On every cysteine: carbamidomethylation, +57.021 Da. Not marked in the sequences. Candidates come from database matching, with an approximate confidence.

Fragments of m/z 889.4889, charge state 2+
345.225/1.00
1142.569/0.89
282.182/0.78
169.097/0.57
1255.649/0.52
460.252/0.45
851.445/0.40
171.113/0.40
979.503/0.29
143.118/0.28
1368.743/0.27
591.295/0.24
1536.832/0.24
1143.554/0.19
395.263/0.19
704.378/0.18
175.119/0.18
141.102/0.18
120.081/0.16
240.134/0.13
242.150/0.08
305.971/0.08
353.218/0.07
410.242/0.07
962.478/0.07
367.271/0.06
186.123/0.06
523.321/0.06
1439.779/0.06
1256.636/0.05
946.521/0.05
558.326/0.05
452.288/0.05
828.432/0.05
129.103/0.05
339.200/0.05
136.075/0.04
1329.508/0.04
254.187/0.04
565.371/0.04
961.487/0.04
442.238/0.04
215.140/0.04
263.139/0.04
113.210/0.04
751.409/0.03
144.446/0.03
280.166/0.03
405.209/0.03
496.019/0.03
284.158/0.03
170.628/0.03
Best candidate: GLAPALLYQFLMN(deam)GIR (confident, 99%)
Theoretical neutral mass: 1776.9597 Da; Mass error: +2.0 ppm; Bond coverage: 13 of 15; Protein match: Solute carrier family 25 member 35 (SLC25A35, Q3KQZ1); Protein's organism: Homo sapiens
Fragment matches: 120.081 imm F, 136.075 imm Y, 141.102 internal-AP-CO, 143.118 a2, 169.097 internal-AP, 171.113 b2, 175.119 y1, 240.134 internal-APA, 242.150 b3, 282.182 internal-LAP, 339.200 b4, 345.225 y3, 353.218 internal-LAPA, 395.263 internal-PALL, 410.242 b5, 442.238 y4-H2O, 460.252 y4, 523.321 b6, 558.326 internal-PALLY, 591.295 y5, 704.378 y6, 851.445 y7, 962.478 y8-NH3, 979.503 y8, 1142.569 y9, 1255.649 y10, 1368.743 y11, 1439.779 y12, 1536.832 y13

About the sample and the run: Species sampled: Homo sapiens. The peptides come from proteins digested with trypsin. Measured on Q Exactive HF.